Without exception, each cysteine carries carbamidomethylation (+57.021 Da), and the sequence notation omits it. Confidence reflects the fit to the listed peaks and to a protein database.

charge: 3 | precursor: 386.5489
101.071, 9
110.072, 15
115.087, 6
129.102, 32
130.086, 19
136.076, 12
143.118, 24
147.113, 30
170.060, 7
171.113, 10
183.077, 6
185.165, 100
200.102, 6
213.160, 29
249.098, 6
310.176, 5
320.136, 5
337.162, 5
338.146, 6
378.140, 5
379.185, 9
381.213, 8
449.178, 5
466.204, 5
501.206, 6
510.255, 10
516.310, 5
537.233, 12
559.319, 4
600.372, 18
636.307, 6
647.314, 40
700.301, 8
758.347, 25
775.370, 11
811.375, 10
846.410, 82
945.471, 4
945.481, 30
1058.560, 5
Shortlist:
  VLVAQHEAYK, 99%
Molecular formula: C53H84N14O15; Calculated monoisotopic mass: 1156.6241 Da; Error: +0.7 ppm; Matched intensity: 84%; Bonds covered: 9 of 9; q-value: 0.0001; Precursor neutral mass: 1156.625 Da; Residues the ladder does not order: none
Ion assignments:
101.071  imm(Q)
110.072  imm(H)
129.102  y1-18
130.086  y1-17
136.076  imm(Y)
143.118  internal VA-28
147.113  y1
171.113  internal VA
185.165  a2
200.102  internal AQ
213.160  b2
310.176  y2
320.136  internal HEA-18
337.162  internal AQH
338.146  internal HEA
379.185  y6-18(2+)
381.213  y3
466.204  internal AQHE
501.206  internal HEAY
510.255  y4
647.314  y5
758.347  y6-17
775.370  y6
846.410  y7
945.481  y8
1058.560  y9

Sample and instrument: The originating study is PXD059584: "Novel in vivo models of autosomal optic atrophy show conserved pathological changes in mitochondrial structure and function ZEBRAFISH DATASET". The sample material stems from Danio rerio. Recorded for this sample: material: larval heads. Digestion: trypsin. Data were collected on Q Exactive. The peak lists were processed by MaxQuant, which moves fragments of known charge to their 1+ m/z.